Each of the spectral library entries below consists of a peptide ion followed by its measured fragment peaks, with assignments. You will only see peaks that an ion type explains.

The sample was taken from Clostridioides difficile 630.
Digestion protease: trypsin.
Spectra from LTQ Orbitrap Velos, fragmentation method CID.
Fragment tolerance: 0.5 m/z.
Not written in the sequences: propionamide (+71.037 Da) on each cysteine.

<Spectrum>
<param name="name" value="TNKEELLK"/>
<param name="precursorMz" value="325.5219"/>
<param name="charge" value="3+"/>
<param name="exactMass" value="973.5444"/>
<peakList>
<ion mass="147.11" h="4" annotation="y1"/>
<ion mass="216.11" h="5" annotation="b2"/>
<ion mass="260.26" h="17" annotation="y2"/>
<ion mass="292.90" h="8" annotation="b5-H2O²⁺"/>
<ion mass="301.80" h="9" annotation="b5²⁺"/>
<ion mass="319.56" h="33" annotation="p-H2O³⁺"/>
<ion mass="373.37" h="17" annotation="y3"/>
<ion mass="374.37" h="3" annotation="y3 iso1"/>
<ion mass="380.43" h="42" annotation="y6²⁺"/>
<ion mass="428.67" h="17" annotation="y7-H2O²⁺ or y7-NH3²⁺"/>
<ion mass="437.47" h="100" annotation="y7²⁺"/>
<ion mass="502.39" h="4" annotation="y4"/>
<ion mass="602.37" h="2" annotation="b5"/>
<ion mass="631.48" h="2" annotation="y5"/>
</peakList>
</Spectrum>
Estimated confidence: high, 99%

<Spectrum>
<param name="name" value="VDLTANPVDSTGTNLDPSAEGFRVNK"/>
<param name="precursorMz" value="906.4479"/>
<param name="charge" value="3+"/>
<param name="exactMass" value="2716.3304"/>
<peakList>
<ion mass="429.16" h="2" annotation="b4"/>
<ion mass="500.41" h="2" annotation="b5"/>
<ion mass="597.37" h="4" annotation="b6-NH3"/>
<ion mass="614.35" h="6" annotation="b6"/>
<ion mass="774.62" h="3" annotation="y14²⁺"/>
<ion mass="792.50" h="2" annotation="b8-H2O"/>
<ion mass="802.94" h="3" annotation="y15²⁺"/>
<ion mass="835.33" h="15" annotation="y24³⁺"/>
<ion mass="896.94" h="4" annotation="y17²⁺"/>
<ion mass="954.42" h="4" annotation="y18²⁺"/>
<ion mass="1052.78" h="100" annotation="y20²⁺"/>
<ion mass="1104.64" h="11" annotation="y10"/>
<ion mass="1105.73" h="4" annotation="y10 iso1"/>
<ion mass="1109.85" h="61" annotation="y21²⁺"/>
<ion mass="1113.56" h="4" annotation="b11"/>
<ion mass="1145.37" h="37" annotation="y22²⁺"/>
<ion mass="1195.85" h="24" annotation="y23²⁺"/>
<ion mass="1252.40" h="9" annotation="y24²⁺"/>
</peakList>
</Spectrum>
Estimated confidence: high, 99%

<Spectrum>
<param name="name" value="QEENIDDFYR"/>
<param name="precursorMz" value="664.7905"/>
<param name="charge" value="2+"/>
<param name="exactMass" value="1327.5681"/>
<peakList>
<ion mass="338.15" h="3" annotation="y2"/>
<ion mass="484.18" h="5" annotation="b4-NH3"/>
<ion mass="485.25" h="5" annotation="y3"/>
<ion mass="536.41" h="2" annotation="y8²⁺"/>
<ion mass="597.28" h="15" annotation="b5-NH3"/>
<ion mass="598.23" h="2" annotation="b5-NH3 iso1"/>
<ion mass="600.31" h="6" annotation="y4"/>
<ion mass="655.89" h="100" annotation="p-H2O²⁺"/>
<ion mass="715.32" h="31" annotation="y5"/>
<ion mass="716.30" h="3" annotation="y5 iso1"/>
<ion mass="828.40" h="6" annotation="y6"/>
<ion mass="829.43" h="1" annotation="y6 iso1"/>
<ion mass="942.44" h="5" annotation="y7"/>
<ion mass="943.47" h="1" annotation="y7 iso1"/>
<ion mass="1071.50" h="4" annotation="y8"/>
</peakList>
</Spectrum>
Estimated confidence: high, 99%

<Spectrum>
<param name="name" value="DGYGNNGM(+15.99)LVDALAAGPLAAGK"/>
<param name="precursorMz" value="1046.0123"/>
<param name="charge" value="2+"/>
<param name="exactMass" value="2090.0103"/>
<peakList>
<ion mass="556.34" h="23" annotation="y6"/>
<ion mass="613.39" h="100" annotation="y7"/>
<ion mass="614.47" h="18" annotation="y7 iso1"/>
<ion mass="684.44" h="63" annotation="y8"/>
<ion mass="685.43" h="24" annotation="y8 iso1"/>
<ion mass="755.47" h="100" annotation="y9"/>
<ion mass="756.58" h="23" annotation="y9 iso1"/>
<ion mass="850.18" h="9" annotation="y18²⁺"/>
<ion mass="868.64" h="35" annotation="y10"/>
<ion mass="869.70" h="15" annotation="y10 iso1"/>
<ion mass="878.69" h="33" annotation="y19²⁺"/>
<ion mass="921.49" h="13" annotation="b9-NH3"/>
<ion mass="938.48" h="8" annotation="b9"/>
<ion mass="939.64" h="28" annotation="y11"/>
<ion mass="940.74" h="20" annotation="y11 iso1"/>
<ion mass="960.33" h="18" annotation="y20²⁺"/>
<ion mass="1019.49" h="34" annotation="b10-H2O"/>
<ion mass="1020.45" h="45" annotation="b10-NH3"/>
<ion mass="1054.65" h="41" annotation="y12"/>
<ion mass="1055.64" h="19" annotation="y12 iso1"/>
<ion mass="1152.54" h="21" annotation="b11"/>
<ion mass="1153.77" h="42" annotation="y13"/>
<ion mass="1154.80" h="13" annotation="y13 iso1"/>
<ion mass="1266.88" h="19" annotation="y14"/>
<ion mass="1319.69" h="23" annotation="b13-NH3"/>
<ion mass="1320.61" h="11" annotation="b13-NH3 iso1"/>
<ion mass="1336.68" h="26" annotation="b13"/>
<ion mass="1337.67" h="26" annotation="b13 iso1"/>
<ion mass="1390.70" h="18" annotation="b14-NH3"/>
<ion mass="1391.82" h="9" annotation="b14-NH3 iso1"/>
<ion mass="1407.72" h="25" annotation="b14"/>
<ion mass="1408.63" h="17" annotation="b14 iso1"/>
<ion mass="1413.98" h="11" annotation="y15"/>
<ion mass="1460.68" h="19" annotation="b15-H2O"/>
<ion mass="1461.81" h="19" annotation="b15-H2O iso1"/>
<ion mass="1470.95" h="25" annotation="y16"/>
<ion mass="1471.96" h="13" annotation="y16 iso1"/>
<ion mass="1478.73" h="42" annotation="b15"/>
<ion mass="1479.88" h="24" annotation="b15 iso1"/>
<ion mass="1584.92" h="12" annotation="y17"/>
<ion mass="1888.02" h="9" annotation="b20"/>
</peakList>
</Spectrum>
Estimated confidence: high, 99%